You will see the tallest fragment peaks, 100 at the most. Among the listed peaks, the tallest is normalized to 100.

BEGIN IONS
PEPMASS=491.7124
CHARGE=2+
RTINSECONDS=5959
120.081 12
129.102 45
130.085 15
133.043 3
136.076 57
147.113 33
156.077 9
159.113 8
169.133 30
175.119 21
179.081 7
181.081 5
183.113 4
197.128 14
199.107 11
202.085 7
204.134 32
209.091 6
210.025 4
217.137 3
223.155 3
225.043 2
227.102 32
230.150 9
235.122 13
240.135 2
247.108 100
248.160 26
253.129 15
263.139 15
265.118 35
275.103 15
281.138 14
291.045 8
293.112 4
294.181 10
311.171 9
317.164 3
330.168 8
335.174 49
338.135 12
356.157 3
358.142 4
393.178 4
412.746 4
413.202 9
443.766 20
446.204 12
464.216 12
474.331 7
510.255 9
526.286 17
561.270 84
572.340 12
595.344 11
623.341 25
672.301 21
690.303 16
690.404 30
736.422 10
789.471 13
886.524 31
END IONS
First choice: EYEPEMGK
Assignment confidence: 0.99
Modified residues: none | Formula: C42H63N9O16S | Calculated monoisotopic mass: 981.4113 Da | Share of listed intensity explained: 41% | Backbone bonds with an ion: 6 of 7 | Measured neutral mass: 981.410 Da
Fragment annotation: 129.102 y1-H2O | 130.085 y1-NH3 | 136.076 Y immonium | 147.113 y1 | 204.134 y2 | 265.118 a2 | 275.103 b2-H2O | 281.138 y5++ | 293.112 b2 | 317.164 y3-H2O | 335.174 y3 | 358.142 internal PEM | 446.204 y4-H2O | 464.216 y4 | 561.270 y5 | 672.301 y6-H2O

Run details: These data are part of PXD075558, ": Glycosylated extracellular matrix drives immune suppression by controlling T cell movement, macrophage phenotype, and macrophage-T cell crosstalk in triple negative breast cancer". Organism of origin: Homo sapiens. ECM-focused proteomics of decellularized human triple-negative breast cancer tissue, including matched adjacent tissue. The protein sample was treated with trypsin for digestion. The mass spectrometer was Q Exactive.